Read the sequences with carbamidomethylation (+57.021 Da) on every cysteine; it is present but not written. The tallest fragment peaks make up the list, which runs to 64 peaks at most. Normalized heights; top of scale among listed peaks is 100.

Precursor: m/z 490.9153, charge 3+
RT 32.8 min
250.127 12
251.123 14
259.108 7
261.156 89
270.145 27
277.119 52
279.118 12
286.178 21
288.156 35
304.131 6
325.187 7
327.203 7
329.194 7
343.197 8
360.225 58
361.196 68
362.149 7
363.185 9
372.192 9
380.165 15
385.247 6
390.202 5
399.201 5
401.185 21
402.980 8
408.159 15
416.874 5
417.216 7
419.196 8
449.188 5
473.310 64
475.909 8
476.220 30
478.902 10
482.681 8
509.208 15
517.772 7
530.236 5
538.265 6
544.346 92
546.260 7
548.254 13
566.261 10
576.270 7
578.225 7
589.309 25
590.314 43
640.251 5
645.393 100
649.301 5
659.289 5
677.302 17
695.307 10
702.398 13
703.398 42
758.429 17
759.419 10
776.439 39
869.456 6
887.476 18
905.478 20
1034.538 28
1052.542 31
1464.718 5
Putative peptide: SVTMFEMTALVNK
Match confidence: 99%
Other contenders: none
Mods: none | Elemental formula: C64H107N15O20S2 | Mass error: -1.2 ppm | Bond coverage: 9 of 12 | Organism: Myxococcus xanthus | Precursor neutral mass: 1469.724 Da | Order not fixed by the main ion series: S1-T3, N12-K13
Marked peaks:
645.39: y6
544.35: y5
261.16: y2
473.31: y4
360.23: y3
277.12: int. FE
776.44: y7
288.16: b3
1052.54: y9
1034.54: y9-H2O
270.15: b3-H2O
401.19: b4-H2O
286.18: int. TAL
905.48: y8
677.30: b6-H2O
758.43: y7-H2O
509.21: int. TMFE
408.16: int. MFE
380.17: int. TMF
251.12: int. MF-CO
548.25: b5-H2O
279.12: int. MF
566.26: b5
695.31: b6
343.20: y3-NH3
419.20: b4
517.77: y9-H2O++
417.22: int. MTAL
259.11: int. FE-H2O
327.20: int. LVN
385.25: int. TALV
304.13: int. MTA

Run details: The analysed material came from Myxococcus xanthus DK 1622. Sample details: strain: DK1622 background; material: cells. Protease used: trypsin. Mass spectrometer: Orbitrap Exploris 480. Fragmentation method: HCD.